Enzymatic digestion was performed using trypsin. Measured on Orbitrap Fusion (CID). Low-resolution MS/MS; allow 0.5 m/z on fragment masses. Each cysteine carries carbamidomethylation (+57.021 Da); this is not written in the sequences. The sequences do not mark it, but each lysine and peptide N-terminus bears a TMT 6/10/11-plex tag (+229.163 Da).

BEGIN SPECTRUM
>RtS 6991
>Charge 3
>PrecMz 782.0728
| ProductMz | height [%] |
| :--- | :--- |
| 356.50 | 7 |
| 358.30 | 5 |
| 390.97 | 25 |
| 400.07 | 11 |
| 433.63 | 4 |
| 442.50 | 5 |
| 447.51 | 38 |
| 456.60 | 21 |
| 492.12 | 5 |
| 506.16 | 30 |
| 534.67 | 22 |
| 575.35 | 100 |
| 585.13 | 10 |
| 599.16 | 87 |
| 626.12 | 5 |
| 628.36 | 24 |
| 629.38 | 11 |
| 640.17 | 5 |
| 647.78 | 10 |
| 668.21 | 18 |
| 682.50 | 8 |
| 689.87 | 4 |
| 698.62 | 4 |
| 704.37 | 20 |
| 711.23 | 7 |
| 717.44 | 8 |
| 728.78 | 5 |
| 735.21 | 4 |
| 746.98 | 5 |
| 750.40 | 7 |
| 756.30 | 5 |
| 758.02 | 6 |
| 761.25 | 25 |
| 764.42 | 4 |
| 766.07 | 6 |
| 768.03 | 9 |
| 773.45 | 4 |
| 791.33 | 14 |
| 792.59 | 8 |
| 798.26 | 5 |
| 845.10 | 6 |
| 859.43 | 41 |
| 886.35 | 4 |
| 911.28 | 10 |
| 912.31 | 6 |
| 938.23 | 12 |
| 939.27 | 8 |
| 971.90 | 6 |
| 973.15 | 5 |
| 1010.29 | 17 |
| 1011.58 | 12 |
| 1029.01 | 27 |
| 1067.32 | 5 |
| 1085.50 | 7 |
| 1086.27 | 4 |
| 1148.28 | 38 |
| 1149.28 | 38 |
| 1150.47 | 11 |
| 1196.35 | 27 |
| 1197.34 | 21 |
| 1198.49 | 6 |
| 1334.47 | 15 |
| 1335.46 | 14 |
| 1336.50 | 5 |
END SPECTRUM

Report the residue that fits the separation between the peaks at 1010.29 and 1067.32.
Gap 57.03: glycine (G), residue mass 57.02.

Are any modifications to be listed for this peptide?
Yes, it carries oxidation on M12.

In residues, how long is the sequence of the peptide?
The peptide has 18 residues.

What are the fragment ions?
[(599.16, "b9(2+)"), (859.43, "b13(2+)"), (1148.28, "y9"), (506.16, "b7(2+)"), (1029.01, "b16(2+)"), (1196.35, "b9"), (628.36, "y5"), (456.60, "b6(2+)"), (1197.34, "b9 13C"), (704.37, "b11(2+)"), (668.21, "y11(2+)"), (1010.29, "b7"), (1334.47, "y11"), (791.33, "y6"), (1335.46, "y11 13C"), (938.23, "y7"), (629.38, "y5 13C"), (400.07, "b5(2+)"), (911.28, "b6"), (647.78, "b10(2+)"), (939.27, "y7 13C"), (717.44, "y12(2+)"), (1085.50, "b17(2+)"), (711.23, "b4"), (971.90, "b15(2+)"), (912.31, "b6 13C"), (1067.32, "b8"), (798.26, "b5")]

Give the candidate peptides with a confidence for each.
{"HCALSLVGEPIM[Oxidation]YPEINR": 0.99}

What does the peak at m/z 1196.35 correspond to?
Ion b9 is the peak at m/z 1196.35: the first 9 residues (HCALSLVGE), charge 1+.

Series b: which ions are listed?
b4, b5, b6, b7, b8, b9, b10, b11, b13, b15, b16 and b17.